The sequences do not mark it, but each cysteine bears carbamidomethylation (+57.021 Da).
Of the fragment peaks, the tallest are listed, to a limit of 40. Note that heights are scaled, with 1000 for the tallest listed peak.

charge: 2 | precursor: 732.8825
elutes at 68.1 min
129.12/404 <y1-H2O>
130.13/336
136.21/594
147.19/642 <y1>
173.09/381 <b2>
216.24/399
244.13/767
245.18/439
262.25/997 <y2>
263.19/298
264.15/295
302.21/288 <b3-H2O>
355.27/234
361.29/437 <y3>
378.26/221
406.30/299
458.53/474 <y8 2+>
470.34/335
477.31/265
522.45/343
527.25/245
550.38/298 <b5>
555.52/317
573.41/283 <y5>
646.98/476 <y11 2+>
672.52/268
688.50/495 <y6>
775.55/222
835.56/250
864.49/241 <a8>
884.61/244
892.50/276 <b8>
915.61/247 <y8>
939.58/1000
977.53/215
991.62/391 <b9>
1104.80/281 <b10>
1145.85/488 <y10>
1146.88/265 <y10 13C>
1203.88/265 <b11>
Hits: {"ATFDDVKDVIVDK": 0.99}
Mods: none
Calculated mass: 1463.7508 Da
Intensity explained: 50%
Backbone bonds with an ion: 9 of 12
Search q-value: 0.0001
Measured neutral mass: 1463.750 Da
Residues whose order the peaks leave open: A1-T2, V6-K7

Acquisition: The sample is from Deinococcus radiodurans R1 = ATCC 13939 = DSM 20539. The sample: strain: R1 (ATCC 13939); material: whole-cell lysate; genotype: wild type; treatment: 8-oxoG-modified RNA bait; medium: TGY; time: harvested at OD600 0.8; extract: RNA affinity pull-down eluate. Enzymatic digestion was performed using trypsin. Fragmentation = HCD. Expect fragment mass errors of up to 0.5 m/z.